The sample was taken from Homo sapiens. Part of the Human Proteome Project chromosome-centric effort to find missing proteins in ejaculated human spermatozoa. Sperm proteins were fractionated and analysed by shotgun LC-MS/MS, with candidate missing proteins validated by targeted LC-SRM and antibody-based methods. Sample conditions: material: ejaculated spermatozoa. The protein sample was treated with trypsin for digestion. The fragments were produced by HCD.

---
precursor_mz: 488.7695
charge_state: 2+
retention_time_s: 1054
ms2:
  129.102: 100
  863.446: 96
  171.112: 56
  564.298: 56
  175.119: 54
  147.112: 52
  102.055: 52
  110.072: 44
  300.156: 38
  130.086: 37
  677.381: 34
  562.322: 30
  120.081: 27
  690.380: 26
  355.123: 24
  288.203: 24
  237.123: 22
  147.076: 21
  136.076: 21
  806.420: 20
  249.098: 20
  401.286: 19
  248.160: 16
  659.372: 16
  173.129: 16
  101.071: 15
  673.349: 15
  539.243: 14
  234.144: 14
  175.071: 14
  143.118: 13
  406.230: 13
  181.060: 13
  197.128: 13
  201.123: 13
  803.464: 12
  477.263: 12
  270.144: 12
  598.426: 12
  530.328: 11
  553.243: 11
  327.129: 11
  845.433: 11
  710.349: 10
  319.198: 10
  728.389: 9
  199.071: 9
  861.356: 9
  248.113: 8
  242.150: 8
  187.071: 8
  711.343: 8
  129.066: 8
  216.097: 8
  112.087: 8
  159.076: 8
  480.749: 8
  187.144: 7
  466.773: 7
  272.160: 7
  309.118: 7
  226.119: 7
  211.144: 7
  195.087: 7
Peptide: IGEISASATK - secure, 99%
Modified residues: none; Formula: C41H73N11O16; Precursor error: +0.8 ppm; Matched intensity: 49%; Protein: Dynein axonemal heavy chain 2 (DNAH2, Q9P225); Residues: 1351-1360; Organism: Homo sapiens; Precursor neutral mass: 975.524 Da; Order not fixed by the main ion series: none
Annotation: [(102.055, "immonium E"), (129.102, "y1-18"), (130.086, "y1-17"), (143.118, "a2"), (147.112, "y1"), (171.112, "b2"), (248.160, "y2"), (272.160, "a3"), (300.156, "b3"), (319.198, "y3"), (406.230, "y4"), (477.263, "y5"), (564.298, "y6"), (659.372, "y7-18"), (677.381, "y7"), (806.420, "y8"), (845.433, "y9-18"), (863.446, "y9")]